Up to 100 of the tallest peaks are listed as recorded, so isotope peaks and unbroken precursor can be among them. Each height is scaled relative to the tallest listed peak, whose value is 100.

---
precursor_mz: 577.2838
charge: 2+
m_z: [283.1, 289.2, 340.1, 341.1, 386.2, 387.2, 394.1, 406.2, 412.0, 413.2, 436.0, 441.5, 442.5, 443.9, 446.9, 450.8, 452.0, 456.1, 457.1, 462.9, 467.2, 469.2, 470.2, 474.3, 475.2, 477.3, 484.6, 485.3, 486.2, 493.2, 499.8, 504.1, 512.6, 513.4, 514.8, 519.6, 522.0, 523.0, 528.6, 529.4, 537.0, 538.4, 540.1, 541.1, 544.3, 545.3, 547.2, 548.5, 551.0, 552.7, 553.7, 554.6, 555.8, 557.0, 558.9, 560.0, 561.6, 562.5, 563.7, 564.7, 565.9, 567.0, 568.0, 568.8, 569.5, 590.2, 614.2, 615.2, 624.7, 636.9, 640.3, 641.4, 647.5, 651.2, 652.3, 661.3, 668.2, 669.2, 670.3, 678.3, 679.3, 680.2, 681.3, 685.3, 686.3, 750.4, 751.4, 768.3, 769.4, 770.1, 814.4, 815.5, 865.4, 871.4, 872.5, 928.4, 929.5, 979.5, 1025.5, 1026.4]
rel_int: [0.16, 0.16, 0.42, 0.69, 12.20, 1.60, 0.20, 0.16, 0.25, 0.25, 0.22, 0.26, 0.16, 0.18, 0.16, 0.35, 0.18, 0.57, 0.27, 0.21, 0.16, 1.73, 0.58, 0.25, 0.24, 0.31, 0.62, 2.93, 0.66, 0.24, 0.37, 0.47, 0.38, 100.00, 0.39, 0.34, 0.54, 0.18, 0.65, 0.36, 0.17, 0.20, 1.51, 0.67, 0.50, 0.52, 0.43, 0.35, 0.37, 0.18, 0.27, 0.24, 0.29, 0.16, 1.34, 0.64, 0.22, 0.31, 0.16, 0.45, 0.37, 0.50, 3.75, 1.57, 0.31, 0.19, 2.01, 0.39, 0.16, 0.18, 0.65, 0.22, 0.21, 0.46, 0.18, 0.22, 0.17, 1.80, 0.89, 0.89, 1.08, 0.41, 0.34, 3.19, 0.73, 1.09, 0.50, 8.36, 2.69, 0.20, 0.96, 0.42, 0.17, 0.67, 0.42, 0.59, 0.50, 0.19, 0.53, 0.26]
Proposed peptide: GAPGGEAEVPGGR
Estimated confidence: 0.90
Mods: none | Chemical formula: C47H76N16O18 | Monoisotopic mass: 1152.5523 Da | Precursor mass error: +0.6 ppm | Matched intensity: 76% | Bond coverage: 5 of 12 | Precursor neutral mass: 1152.553 Da
Annotated peaks:
| m/z | ion |
|---|---|
| 386.2 | y4+ |
| 485.3 | y5+ |
| 614.2 | y6+ |
| 685.3 | y7+ |
| 513.4 | y11++ |
| 768.3 | b9+ |
| 387.2 | y4+ isotope |
| 486.2 | y5+ isotope |
| 615.2 | y6+ isotope |
| 686.3 | y7+ isotope |
| 769.4 | b9+ isotope |

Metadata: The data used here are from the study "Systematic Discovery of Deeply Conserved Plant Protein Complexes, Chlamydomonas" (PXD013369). Sample species: Chlamydomonas reinhardtii. Sample details: run type: fraction series; strain: UTEX 2337 (cell wall-less); material: whole cells; extract: nuclear extract (CelLytic PN kit); method: size exclusion fractionation (BioSep-SEC-s4000), Orbitrap Fusion; fraction: 14. Enzyme used for proteolysis: trypsin. Fragment tolerance: 0.5 m/z.